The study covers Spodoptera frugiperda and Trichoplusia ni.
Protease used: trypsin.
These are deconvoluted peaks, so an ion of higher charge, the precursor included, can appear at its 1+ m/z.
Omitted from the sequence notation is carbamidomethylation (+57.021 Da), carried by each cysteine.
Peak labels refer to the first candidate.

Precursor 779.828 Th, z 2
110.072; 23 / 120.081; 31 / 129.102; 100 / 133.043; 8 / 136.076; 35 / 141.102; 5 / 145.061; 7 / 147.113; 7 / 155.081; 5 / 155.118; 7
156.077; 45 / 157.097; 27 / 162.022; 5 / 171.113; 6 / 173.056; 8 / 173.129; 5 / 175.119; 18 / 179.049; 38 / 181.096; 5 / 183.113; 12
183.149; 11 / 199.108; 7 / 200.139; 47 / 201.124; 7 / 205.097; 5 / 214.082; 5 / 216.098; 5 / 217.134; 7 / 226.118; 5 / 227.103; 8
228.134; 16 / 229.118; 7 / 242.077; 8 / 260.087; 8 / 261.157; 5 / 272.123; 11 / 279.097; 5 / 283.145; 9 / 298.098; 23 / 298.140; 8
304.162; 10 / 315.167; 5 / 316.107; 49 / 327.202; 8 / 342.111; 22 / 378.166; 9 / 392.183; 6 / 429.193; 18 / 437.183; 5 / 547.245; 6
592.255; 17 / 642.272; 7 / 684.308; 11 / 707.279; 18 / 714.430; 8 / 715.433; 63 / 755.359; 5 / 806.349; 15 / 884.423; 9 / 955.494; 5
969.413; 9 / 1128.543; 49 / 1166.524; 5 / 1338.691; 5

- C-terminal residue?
  The residue is histidine (H).

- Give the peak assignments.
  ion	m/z
imm(H)	110.072
a2	129.102
imm(C(cam))	133.043
imm(Y)	136.076
y1	156.077
b2	157.097
int(DGS-H2O)	242.077
int(DGS)	260.087
b3	272.123
y2-H2O	298.098
y2	316.107
int(YVD)	378.166
int(DYL)	392.183
y3	429.193
int(YLC)	437.183
y4	592.255
y5	707.279
y6	806.349
y7	969.413

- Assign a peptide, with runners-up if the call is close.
  GVDGSSSYVDYLCH [very high]

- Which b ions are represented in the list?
  b2 and b3.

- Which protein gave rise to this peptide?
  Protein transport protein Sec24C isoform X1 (LOC118280581, A0A9R0ERW4, Spodoptera frugiperda), residues 1341 to 1354; it is shared, with other genes numbering 1.

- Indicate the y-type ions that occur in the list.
  y1, y2, y3, y4, y5, y6 and y7.